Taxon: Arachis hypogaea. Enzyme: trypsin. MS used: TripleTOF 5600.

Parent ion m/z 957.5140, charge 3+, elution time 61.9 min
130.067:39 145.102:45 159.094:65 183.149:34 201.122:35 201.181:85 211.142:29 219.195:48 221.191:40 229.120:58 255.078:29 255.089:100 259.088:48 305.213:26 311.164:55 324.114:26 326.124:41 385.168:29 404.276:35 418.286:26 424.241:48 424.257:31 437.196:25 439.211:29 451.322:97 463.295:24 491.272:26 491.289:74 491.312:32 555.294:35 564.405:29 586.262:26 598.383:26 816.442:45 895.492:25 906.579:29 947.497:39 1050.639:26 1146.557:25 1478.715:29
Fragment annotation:
y(1) 451.322
y(2) 564.405
y(5) 906.579
y(7) 1050.639
b(1) 491.289
b(4) 816.442
b(5) 947.497
b(9) 1478.715
a(1) 463.295
Imm-W 159.094
cleaved tag 305.213
Peptide candidates:
1. [iTRAQ8plex]-WPDIMESWESLAAGSTQLLK[iTRAQ8plex] (90%)
Molecular formula: C116[13C]14H204N30[15N]2O38S
Mass error: +2.0 ppm
Explained intensity: 30%
Bond coverage: 8 of 19
Source protein: CS domain-containing protein (Ahy_Scaffold1g107405, A0A444WVV2)
Protein positions: 143-162
Protein's organism: Arachis hypogaea
Neutral mass: 2869.520 Da
Order taken from the database: P2-I4, E6-E9, S10-A13, G14-S15, T16-L18